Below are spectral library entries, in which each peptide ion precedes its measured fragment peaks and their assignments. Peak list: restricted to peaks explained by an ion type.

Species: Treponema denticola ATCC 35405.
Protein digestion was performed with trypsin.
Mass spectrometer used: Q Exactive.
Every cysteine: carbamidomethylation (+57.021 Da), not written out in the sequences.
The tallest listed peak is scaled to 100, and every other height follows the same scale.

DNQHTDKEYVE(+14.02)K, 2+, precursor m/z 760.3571
129.102 100 y1-18
130.086 57 y1-17
136.076 62 Y immonium
147.113 59 y1
217.083 13 internal TD
230.077 34 b2
239.114 10 internal HT
240.135 27 internal KE-18
243.133 8 internal VE(+14.02)
258.144 43 internal KE
272.161 83 y2-18
290.171 54 y2
358.136 9 b3
389.238 25 y3
467.203 14 a4
495.195 30 b4
581.793 11 y9(2+)
596.243 25 b5
637.294 13 y10-17(2+)
711.272 32 b6
839.361 11 b7
924.478 9 y7
950.399 22 b8-18
968.402 8 b8
1025.503 23 y8
1131.477 25 b9
1162.561 8 y9
Confidence in the match: 90%